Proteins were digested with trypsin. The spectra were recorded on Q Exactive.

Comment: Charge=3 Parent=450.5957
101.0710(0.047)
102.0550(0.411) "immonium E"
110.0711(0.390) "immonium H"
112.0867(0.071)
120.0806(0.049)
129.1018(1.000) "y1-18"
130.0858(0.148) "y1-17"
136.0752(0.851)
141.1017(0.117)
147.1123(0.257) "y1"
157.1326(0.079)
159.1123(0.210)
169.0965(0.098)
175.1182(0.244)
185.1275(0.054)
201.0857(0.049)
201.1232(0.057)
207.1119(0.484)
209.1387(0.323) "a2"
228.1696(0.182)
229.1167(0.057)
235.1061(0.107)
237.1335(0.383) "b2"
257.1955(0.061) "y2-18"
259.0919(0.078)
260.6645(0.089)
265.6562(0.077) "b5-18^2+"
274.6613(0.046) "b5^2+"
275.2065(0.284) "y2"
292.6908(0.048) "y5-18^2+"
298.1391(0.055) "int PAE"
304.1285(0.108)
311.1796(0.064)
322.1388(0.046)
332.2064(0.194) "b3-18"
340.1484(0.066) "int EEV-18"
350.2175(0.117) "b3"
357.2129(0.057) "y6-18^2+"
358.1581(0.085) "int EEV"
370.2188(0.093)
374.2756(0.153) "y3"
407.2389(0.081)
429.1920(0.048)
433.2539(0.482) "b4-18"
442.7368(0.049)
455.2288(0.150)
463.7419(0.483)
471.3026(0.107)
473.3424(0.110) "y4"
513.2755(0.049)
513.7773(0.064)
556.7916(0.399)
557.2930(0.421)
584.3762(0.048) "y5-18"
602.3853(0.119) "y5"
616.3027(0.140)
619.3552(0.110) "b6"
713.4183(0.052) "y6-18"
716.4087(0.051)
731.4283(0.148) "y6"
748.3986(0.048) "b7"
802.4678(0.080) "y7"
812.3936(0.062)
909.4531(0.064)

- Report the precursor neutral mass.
  Result 1348.765 Da; calc: (m/z − 1.00728) × 3.

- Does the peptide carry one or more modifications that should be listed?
  Nope.

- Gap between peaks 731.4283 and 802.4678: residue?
  With a residue mass of 71.0371, alanine (A) matches the gap of 71.0395.

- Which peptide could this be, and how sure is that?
  HVLTPAEEVVKK (confidence 0.99)

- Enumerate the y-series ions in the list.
  y1, y2, y3, y4, y5, y6 and y7.